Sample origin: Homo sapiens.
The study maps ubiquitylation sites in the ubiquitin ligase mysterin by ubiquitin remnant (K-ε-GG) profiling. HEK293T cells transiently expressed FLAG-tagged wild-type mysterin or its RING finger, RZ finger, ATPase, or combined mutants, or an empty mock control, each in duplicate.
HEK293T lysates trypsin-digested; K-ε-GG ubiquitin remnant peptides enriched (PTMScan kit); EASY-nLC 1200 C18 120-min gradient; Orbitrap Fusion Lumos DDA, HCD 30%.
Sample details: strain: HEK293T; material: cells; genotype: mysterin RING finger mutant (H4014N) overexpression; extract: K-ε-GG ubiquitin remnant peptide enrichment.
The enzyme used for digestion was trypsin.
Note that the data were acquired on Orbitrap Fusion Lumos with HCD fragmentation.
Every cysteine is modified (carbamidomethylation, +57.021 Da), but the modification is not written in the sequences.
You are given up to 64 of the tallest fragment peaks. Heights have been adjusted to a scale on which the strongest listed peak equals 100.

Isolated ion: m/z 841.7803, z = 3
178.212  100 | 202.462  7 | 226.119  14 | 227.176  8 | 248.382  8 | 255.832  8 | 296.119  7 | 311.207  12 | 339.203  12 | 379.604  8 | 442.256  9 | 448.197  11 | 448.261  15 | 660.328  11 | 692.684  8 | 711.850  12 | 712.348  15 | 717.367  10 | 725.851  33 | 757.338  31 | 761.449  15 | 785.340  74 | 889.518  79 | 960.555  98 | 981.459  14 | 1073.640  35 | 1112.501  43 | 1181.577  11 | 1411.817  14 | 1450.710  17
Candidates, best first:
1. FYHSGK[GG]FMPAGLIAGASLLMVAK, 90%
Modified residues: a diglycine remnant of ubiquitin on K6 | Monoisotopic mass: 2522.3178 Da | Precursor mass error: +0.5 ppm | Matched intensity: 49% | Bonds covered: 7 of 22 | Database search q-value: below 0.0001 | Protein: Transmembrane protein 14C (TMEM14C, Q9P0S9) | Residues: 80-102 | Neutral mass: 2522.319 Da | Order taken from the database: F1-H3, S4-F7, P9-L12, G15-L19, M20-K23
Marked peaks: 226.119 (internal PAG); 227.176 (internal LI); 339.203 (internal PAGL); 448.197 (b3); 448.261 (y4); 725.851 (b12^2+); 889.518 (y9); 960.555 (y10); 981.459 (b7); 1073.640 (y11); 1112.501 (b8)